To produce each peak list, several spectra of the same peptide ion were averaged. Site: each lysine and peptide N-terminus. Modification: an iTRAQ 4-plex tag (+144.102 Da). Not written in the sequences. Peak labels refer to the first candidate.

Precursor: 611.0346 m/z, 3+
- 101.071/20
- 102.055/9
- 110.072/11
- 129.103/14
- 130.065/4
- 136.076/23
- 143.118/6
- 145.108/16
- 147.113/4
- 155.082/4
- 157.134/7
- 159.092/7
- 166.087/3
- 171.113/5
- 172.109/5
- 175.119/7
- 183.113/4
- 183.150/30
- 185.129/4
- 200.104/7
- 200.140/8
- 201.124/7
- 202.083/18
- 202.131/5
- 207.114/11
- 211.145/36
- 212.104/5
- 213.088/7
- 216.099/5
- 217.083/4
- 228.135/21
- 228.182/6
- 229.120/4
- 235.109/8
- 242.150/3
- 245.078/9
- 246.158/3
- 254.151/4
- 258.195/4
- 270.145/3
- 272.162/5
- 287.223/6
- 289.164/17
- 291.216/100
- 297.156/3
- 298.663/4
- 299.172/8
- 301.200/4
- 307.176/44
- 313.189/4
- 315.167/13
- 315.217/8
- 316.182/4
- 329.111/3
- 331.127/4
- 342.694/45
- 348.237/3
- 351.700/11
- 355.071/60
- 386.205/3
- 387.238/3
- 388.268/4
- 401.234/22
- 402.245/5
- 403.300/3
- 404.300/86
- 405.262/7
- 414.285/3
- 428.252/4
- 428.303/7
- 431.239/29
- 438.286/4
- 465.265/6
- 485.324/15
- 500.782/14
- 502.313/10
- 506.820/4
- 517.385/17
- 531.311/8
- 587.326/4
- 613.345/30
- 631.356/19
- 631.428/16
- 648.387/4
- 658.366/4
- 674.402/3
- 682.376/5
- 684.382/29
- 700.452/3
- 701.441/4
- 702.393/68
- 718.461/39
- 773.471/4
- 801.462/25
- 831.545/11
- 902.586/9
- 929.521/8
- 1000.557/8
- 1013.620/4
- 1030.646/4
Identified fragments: y1 (291.216) | y2 (404.300) | y3 (517.385) | y4 (631.428) | y5 (718.461) | y6 (831.545) | y7 (902.586) | y8 (1030.646) | b1 (246.158) | b3 (431.239) | b5 (631.356) | b6 (702.393) | b7 (801.462) | b8 (929.521) | b9 (1000.557) | y5-H2O (700.452) | y5-NH3 (701.441) | y8-NH3 (1013.620) | y8-H2O++ (506.820) | b5-H2O (613.345) | b6-H2O (684.382) | a6 (674.402) | a7 (773.471) | int. AV-CO (143.118) | int. AI-CO (157.134) | int. AV (171.113) | int. QA-CO (172.109) | int. VT-H2O (183.113) | int. AI (185.129) | int. QA (200.104) | int. VQ-CO (200.140) | int. VT (201.124) | int. SN (202.083) | int. VQ (228.135) | int. VTA-H2O (254.151) | int. VTA (272.162) | int. NVT-H2O (297.156) | int. AVQ (299.172) | int. QAI (313.189) | int. NVT (315.167) | int. ANVT (386.205) | int. ISNI (428.252) | imm. Q (101.071) | whole tag (145.108)
Top hit: TANVTAVQAISNILK, 0.99
Modifications: only the fixed ones
Elemental formula: C75[13C]6H143N21[15N]2O24
Matched intensity: 55%
Cleavages seen: 12 of 14
Residues the ladder does not order: A2-N3, V4-T5

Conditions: The sample was prepared from Plasmodium falciparum. Precursors were fragmented using HCD.